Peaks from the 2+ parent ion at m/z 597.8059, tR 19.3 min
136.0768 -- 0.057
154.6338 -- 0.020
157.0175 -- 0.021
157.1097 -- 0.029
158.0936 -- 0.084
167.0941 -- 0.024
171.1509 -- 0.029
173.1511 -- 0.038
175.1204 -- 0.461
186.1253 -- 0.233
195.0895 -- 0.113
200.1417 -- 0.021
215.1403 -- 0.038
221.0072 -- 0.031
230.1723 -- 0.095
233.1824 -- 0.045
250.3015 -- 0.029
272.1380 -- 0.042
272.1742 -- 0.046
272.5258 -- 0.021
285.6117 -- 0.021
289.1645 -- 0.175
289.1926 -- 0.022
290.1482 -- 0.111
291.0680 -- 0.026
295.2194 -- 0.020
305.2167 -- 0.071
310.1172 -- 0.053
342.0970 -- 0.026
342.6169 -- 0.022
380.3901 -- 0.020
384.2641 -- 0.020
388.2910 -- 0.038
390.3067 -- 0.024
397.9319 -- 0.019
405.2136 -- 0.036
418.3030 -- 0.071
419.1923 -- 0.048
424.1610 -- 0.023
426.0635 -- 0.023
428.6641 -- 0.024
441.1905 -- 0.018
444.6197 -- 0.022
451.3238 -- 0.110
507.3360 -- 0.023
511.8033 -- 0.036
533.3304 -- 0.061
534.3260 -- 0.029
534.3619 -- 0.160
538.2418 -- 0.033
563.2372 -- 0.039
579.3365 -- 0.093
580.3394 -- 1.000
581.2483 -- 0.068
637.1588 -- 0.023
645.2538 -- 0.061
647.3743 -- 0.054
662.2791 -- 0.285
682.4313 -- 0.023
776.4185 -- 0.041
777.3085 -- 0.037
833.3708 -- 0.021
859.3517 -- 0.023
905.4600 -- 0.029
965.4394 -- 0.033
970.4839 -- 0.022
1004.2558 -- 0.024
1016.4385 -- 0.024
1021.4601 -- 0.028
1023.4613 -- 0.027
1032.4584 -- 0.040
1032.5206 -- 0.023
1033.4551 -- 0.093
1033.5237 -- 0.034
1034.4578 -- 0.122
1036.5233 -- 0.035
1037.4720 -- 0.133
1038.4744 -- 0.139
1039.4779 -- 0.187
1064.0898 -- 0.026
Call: (+304.21)-LDNEEDR
Estimated confidence: confident, 98%
Mods: a TMTpro tag on the N-terminus
Chemical formula: C42[13C]7H80N12[15N]2O20
Share of listed intensity explained: 27%
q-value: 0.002
Protein match: G protein-coupled receptor kinase 3 (Grk3, Q3UYH7)
Species: Mus musculus
Precursor neutral mass: 1193.597 Da
Peak labels: y(1)-H2O+ 157.1097; y(1)-NH3+ 158.0936; y(1)+ 175.1204; y(2)-H2O+ 272.1380; y(2)+ 290.1482; cleaved tag 305.2167; a(1)+ 390.3067; b(1)+ 418.3030; y(3)+ 419.1923; b(2)+ 533.3304; y(5)-NH3+ 645.2538; b(3)+ 647.3743; y(5)+ 662.2791; b(4)+ 776.4185; y(6)+ 777.3085; b(5)+ 905.4600

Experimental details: Sample from Mus musculus. Sample conditions: run type: fraction series; material: neocortex; fraction: basic pH fraction 20. Digestion was done with trypsin. How were the spectra acquired? On Orbitrap Exploris 480, using HCD.